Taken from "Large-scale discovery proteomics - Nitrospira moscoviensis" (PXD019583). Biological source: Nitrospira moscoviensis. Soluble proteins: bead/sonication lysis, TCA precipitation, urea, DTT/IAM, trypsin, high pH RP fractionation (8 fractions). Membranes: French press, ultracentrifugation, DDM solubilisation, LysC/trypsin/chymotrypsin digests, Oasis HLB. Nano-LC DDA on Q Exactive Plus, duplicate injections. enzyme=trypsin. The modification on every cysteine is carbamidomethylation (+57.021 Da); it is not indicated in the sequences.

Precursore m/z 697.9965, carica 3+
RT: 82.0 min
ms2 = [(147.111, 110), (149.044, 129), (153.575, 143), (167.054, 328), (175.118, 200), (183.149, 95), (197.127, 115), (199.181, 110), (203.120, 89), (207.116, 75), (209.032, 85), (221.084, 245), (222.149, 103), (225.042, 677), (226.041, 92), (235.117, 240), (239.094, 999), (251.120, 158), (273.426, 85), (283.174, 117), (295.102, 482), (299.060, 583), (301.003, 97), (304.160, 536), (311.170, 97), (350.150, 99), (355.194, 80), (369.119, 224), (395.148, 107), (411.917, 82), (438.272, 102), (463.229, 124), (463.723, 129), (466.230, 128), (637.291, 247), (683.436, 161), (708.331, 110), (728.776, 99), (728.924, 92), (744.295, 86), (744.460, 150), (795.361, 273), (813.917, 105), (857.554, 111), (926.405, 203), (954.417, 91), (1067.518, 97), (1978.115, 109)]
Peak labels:
175.12,y1 +R
304.16,y2 +E
637.29,y5 +FAD
708.33,y6 +A
795.36,y7 +S
926.41,y8 +M
350.15,b3 +MFA
744.30,b6 +PHC
954.42,b8 +PI
1067.52,b9 +I
251.12,a2
395.15,internal-PHC
Best hit: MFAPHCPIIVMSAFADER
Estimated probability: 99%
Modifications: only the fixed ones | Precursor error: -3.0 ppm | Matched intensity: 25% | Bonds covered: 10 of 17 | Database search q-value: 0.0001 | Organism: Nitrospira moscoviensis | Neutral mass: 2090.968 Da | Order taken from the database: M1-A3, P4-C6, P7-I8, F14-D16